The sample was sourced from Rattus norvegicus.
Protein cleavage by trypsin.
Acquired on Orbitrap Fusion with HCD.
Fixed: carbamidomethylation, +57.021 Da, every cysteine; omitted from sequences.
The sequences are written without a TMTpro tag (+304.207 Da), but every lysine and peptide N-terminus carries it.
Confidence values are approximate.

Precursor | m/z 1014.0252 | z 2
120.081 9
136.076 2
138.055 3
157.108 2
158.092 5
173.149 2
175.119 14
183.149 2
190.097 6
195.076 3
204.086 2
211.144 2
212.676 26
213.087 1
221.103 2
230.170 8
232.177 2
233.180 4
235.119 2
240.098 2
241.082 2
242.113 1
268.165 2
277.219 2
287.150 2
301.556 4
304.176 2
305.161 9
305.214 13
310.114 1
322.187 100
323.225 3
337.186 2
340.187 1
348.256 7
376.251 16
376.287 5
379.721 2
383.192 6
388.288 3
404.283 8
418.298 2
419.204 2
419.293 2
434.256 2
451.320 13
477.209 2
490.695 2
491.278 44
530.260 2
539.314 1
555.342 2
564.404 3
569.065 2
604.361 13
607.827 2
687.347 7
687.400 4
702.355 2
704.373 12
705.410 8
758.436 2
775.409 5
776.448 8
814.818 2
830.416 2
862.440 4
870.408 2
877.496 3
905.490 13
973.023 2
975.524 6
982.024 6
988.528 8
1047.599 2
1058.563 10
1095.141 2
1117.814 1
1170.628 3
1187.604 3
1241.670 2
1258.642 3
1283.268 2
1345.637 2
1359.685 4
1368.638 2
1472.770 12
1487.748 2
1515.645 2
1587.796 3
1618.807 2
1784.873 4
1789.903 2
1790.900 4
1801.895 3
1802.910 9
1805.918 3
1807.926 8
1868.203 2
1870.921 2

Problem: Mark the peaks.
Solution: 120.08 imm. F, 157.11 y_1-18, 158.09 y_1-17, 175.12 y_1, 183.15 PL-28 internal, 211.14 PL internal, 268.17 PLG internal, 304.18 y_2-18, 305.16 y_2-17, 305.21 whole tag, 322.19 y_2, 348.26 a_1, 376.25 b_1, 383.19 PLGD internal, 419.20 y_3-18, 477.21 y_4-17, 491.28 b_2, 530.26 PLGDF internal, 604.36 b_3, 687.35 y_6-17, 687.40 b_4-18, 704.37 y_6, 705.41 b_4, 758.44 b_5-18, 775.41 y_7, 776.45 b_5, 862.44 y_8, 877.50 a_6, 905.49 b_6, 975.52 y_9, 982.02 parent-64(2+), 988.53 b_7-64, 1058.56 y_10-64, 1187.60 y_11-64, 1258.64 y_12-64, 1359.69 y_13-64, 1472.77 y_14-64, 1587.80 y_15-64

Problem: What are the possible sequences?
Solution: ADLTAEM(+15.99)ISAPLGDFR, 99%

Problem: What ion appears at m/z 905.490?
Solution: The ion b_6 gives the peak at m/z 905.490; it corresponds to the first 6 residues (ADLTAE), charge 1+.